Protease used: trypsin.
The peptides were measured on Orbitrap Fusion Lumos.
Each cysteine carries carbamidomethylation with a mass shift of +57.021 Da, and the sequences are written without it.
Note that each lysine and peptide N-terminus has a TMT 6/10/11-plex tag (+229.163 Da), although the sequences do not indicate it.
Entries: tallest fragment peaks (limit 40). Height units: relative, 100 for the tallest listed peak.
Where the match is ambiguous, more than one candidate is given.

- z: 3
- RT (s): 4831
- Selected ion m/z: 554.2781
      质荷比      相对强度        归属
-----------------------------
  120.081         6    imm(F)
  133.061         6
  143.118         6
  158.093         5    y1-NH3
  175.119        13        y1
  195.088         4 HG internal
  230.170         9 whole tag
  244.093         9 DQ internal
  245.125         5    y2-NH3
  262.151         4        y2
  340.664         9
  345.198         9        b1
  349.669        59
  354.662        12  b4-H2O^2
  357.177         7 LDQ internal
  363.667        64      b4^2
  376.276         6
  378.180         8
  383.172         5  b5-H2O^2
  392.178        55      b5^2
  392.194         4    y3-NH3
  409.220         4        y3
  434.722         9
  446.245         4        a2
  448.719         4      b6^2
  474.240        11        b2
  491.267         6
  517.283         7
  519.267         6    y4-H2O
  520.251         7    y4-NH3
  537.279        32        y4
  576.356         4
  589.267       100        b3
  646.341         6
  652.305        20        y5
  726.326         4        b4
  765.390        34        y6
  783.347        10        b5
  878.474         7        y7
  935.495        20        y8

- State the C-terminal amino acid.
  Arginine (R)

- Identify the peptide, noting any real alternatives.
  DEDHGILDQFSR (confidence 99%)

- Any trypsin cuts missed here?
  No, none.

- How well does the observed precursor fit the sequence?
  Theory gives m/z 554.2758; the error is then +4.2 ppm.

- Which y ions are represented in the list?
  y1, y2, y3, y4, y5, y6, y7 and y8.